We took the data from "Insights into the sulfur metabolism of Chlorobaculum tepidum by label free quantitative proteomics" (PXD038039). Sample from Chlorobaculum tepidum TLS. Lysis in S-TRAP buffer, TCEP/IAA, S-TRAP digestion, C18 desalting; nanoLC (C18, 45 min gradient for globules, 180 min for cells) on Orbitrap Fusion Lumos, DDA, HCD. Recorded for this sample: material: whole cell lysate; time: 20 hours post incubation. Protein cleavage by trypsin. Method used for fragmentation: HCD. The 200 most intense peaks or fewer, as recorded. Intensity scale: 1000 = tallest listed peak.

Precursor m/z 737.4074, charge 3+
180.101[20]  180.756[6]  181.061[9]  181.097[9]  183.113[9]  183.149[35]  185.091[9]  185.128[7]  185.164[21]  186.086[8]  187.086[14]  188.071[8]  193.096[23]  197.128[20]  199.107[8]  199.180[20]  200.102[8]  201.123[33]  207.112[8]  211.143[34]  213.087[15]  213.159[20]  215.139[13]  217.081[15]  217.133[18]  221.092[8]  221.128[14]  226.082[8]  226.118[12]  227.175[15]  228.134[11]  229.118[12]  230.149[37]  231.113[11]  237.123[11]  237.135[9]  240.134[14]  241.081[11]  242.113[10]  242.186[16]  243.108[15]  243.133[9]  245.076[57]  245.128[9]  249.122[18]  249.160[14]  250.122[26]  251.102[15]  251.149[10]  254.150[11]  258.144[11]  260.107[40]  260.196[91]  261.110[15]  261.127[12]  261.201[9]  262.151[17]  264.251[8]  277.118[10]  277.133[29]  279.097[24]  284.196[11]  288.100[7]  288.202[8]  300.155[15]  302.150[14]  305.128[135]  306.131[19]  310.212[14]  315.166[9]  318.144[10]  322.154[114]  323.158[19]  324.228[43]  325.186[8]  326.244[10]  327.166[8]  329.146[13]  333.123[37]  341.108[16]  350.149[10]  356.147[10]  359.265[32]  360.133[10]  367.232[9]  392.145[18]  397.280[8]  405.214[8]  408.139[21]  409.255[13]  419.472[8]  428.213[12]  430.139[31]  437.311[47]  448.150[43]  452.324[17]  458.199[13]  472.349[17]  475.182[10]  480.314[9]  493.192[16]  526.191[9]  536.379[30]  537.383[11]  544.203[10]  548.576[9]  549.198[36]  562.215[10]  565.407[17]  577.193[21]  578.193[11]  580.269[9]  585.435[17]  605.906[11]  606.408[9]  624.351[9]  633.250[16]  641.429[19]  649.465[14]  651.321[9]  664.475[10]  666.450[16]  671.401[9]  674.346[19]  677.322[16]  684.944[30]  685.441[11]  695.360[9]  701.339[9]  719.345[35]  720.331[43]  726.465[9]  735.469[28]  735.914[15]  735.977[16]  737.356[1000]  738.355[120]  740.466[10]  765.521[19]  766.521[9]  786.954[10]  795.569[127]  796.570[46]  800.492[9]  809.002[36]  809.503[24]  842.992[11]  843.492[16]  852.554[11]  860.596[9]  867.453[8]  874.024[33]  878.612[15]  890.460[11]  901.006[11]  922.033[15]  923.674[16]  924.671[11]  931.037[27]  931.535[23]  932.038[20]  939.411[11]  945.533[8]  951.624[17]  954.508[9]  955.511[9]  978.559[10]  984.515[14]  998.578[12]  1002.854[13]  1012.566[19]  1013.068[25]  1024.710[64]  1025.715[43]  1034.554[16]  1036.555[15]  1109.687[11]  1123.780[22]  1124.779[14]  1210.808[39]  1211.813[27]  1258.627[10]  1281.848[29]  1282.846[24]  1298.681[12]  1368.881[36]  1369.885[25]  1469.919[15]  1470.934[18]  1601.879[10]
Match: WYDEFTSASVTKPILLVLK
Reliability: secure
Mods: none
Chemical formula: C106H164N22O29
Monoisotopic mass: 2209.2035 Da
Precursor error: -1.4 ppm
Bond coverage: 14 of 18
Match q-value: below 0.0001
Protein's organism: Chlorobaculum tepidum
Measured neutral mass: 2209.200 Da
Residues the ladder does not order: D3-E4, T11-K12, P13-I14, L18-K19
What each peak is: int ASV-H2O (240.13), y2-H2O+ (242.19), int ASV (258.14), y2+ (260.20), y2+ isotope (261.20), a2+ (322.15), a2+ isotope (323.16), int PIL (324.23), int LLV (326.24), b2+ (350.15), y3+ (359.27), int DEF (392.15), int YDE (408.14), int PILL (437.31), int KPIL (452.32), y4+ (472.35), int DEFT (493.19), int PILLV (536.38), int PILLV isotope (537.38), y5+ (585.44), y11++ (605.91), y11++ isotope (606.41), y12++ (641.43), int PILLVL (649.47), y13++ (684.94), y13++ isotope (685.44), y14-H2O++ (726.47), y14++ (735.47), y14++ isotope (735.98), y7+ (795.57), y7+ isotope (796.57), y15-NH3++ (800.49), y15++ (809.00), y15++ isotope (809.50), y17-H2O++ (922.03), y17++ (931.04), y17++ isotope (931.54), y17++ 2nd isotope (932.04), y18++ (1012.57), y18++ isotope (1013.07), y9+ (1024.71), y9+ isotope (1025.72), y10+ (1123.78), y10+ isotope (1124.78), y11+ (1210.81), y11+ isotope (1211.81), y12+ (1281.85), y12+ isotope (1282.85), y13+ (1368.88), y13+ isotope (1369.89), y14+ (1469.92), y14+ isotope (1470.93)